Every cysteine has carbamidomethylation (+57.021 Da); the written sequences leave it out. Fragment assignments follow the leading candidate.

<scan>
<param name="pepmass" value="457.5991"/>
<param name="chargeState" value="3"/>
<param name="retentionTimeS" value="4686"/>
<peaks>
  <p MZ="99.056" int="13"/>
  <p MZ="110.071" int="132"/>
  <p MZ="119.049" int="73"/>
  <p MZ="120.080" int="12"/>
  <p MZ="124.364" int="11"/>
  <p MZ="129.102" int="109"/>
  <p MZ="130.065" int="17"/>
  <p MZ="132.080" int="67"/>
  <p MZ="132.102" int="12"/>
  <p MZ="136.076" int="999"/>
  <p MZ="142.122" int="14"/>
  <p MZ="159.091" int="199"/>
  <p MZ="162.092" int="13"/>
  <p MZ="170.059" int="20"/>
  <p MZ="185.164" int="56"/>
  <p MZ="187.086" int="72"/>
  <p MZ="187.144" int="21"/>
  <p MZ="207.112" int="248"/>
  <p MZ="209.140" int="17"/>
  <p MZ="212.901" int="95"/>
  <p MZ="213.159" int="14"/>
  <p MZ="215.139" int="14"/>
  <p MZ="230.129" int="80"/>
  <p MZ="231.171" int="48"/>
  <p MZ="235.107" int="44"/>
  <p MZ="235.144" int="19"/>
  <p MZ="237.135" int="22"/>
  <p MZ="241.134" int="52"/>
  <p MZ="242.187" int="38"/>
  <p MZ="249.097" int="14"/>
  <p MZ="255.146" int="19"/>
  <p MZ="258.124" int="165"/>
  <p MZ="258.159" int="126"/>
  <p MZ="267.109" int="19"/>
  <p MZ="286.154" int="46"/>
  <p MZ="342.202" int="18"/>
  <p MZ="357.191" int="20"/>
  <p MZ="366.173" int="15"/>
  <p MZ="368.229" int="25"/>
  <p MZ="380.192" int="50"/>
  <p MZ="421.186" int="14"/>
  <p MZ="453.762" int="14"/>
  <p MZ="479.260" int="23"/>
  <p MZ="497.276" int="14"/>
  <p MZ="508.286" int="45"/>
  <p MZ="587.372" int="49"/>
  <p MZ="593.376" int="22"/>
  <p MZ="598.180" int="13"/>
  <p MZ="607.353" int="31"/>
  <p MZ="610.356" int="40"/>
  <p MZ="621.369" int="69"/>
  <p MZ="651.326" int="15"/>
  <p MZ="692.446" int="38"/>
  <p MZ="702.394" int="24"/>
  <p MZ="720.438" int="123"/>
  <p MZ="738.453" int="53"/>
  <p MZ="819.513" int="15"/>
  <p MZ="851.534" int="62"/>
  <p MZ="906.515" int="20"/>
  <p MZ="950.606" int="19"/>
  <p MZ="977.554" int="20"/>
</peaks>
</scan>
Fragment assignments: 110.07 (imm H) | 132.10 (y1) | 136.08 (imm Y) | 159.09 (imm W) | 207.11 (a2) | 209.14 (internal-HV-28) | 213.16 (y2-18) | 230.13 (internal-AW-28) | 231.17 (y2) | 235.11 (b2) | 237.14 (internal-HV) | 242.19 (internal-LK) | 249.10 (internal-EH-18) | 258.12 (internal-AW) | 258.16 (internal-WV-28) | 267.11 (internal-EH) | 286.15 (internal-WV) | 357.19 (internal-AWV) | 368.23 (y3) | 380.19 (internal-LEH) | 421.19 (b3) | 479.26 (y4-18) | 497.28 (y4) | 508.29 (internal-KLEH) | 610.36 (y5) | 720.44 (y6-18) | 738.45 (y6) | 851.53 (y7) | 950.61 (y8)
Likeliest peptide: YAWVLKLEHVL
Confidence in the match: secure, 99%
Mods: none
Elemental formula: C68H103N15O15
Calculated mass: 1369.7758 Da
Mass error: -0.2 ppm
Matched intensity: 72%
Protein match: alpha-L-fucosidase (DPMN_005267, A0A9D4RWN6)
Protein positions: 125-135
Organism: Dreissena polymorpha
Neutral mass: 1369.775 Da

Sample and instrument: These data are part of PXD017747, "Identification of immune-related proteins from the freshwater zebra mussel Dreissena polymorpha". Species: Dreissena polymorpha. Protease used: trypsin. Instrument used: Q Exactive HF.